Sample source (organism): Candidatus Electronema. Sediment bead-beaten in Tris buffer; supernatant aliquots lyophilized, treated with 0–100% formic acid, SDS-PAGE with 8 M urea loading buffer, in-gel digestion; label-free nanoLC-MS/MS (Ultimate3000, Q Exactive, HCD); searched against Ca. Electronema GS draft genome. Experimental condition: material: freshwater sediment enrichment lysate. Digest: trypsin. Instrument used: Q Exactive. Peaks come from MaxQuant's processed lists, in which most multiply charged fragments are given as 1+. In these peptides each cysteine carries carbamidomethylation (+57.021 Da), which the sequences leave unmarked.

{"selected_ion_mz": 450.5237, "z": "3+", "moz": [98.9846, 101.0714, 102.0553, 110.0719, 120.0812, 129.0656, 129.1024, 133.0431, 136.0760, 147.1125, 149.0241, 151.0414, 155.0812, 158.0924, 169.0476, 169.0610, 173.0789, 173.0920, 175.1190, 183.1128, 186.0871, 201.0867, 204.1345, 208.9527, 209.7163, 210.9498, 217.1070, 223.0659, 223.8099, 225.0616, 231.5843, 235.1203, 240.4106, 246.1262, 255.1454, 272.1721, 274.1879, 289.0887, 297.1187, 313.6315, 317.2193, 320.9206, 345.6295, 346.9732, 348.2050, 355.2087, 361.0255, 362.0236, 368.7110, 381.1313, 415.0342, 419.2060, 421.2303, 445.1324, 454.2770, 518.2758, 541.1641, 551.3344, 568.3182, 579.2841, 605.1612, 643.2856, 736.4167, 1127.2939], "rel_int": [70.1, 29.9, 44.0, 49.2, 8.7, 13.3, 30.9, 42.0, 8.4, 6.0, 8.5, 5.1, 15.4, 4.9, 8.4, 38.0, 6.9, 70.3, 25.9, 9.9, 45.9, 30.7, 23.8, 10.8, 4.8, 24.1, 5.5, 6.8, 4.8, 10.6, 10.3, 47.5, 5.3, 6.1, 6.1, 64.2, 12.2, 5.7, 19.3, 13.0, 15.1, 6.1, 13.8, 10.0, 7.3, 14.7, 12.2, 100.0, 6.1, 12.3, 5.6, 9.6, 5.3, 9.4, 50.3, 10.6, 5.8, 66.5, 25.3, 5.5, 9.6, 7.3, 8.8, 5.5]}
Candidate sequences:
* CM(ox)HCINVM(ox)PR (0.95)
PTMs: oxidation on M2 and oxidation on M8; Calculated mass: 1348.5509 Da; Precursor mass error: -1.2 ppm; Intensity explained: 27%; Order not shown by the fragments: C1-H3, I5-N6
Fragment matches: 110.0719 -> imm(H), 133.0431 -> a1, 158.0924 -> y1-NH3, 175.1190 -> y1, 255.1454 -> y2-NH3, 272.1721 -> y2, 355.2087 -> y3-CH4SO, 381.1313 -> b3-CH4SO, 419.2060 -> y3, 445.1324 -> b3, 454.2770 -> y4-CH4SO, 518.2758 -> y4, 541.1641 -> b4-CH4SO, 568.3182 -> y5-CH4SO, 605.1612 -> b4